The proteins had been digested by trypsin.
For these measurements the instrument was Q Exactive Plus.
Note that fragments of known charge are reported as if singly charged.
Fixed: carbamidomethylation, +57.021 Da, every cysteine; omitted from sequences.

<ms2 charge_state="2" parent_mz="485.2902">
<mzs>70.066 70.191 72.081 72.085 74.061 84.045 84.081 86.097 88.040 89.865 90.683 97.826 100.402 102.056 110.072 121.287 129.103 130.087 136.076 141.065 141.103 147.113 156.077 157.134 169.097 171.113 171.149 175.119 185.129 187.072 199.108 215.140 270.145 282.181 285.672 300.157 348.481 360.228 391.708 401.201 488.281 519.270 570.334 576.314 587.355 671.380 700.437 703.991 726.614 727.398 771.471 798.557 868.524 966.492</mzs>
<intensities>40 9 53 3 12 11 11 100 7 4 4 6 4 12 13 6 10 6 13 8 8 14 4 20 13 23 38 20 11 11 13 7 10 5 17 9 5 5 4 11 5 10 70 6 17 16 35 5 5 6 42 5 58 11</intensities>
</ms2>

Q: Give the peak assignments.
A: 70.066 imm. P, 72.081 imm. V, 74.061 a1, 84.045 imm. Q-NH3, 84.081 imm. K-NH3, 86.097 imm. L/I, 129.103 y1-H2O, 130.087 y1-NH3, 141.103 PA-CO internal, 147.113 y1, 157.134 AL-CO internal, 169.097 PA internal, 171.113 a2, 185.129 AL internal, 199.108 b2, 270.145 b3, 282.181 PAL internal, 360.228 y4, 488.281 y5, 570.334 y6-NH3, 587.355 y6, 700.437 y7, 771.471 y8, 868.524 y9

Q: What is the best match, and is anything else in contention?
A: TPALVQAAAK
How sure: 0.99

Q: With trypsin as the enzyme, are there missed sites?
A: Zero missed sites.

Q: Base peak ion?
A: That's imm. L/I at m/z 86.097, in other words the immonium ion of leucine or isoleucine.

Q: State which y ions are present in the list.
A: y1, y4, y5, y6, y7, y8 and y9.

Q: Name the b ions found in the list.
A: b2 and b3.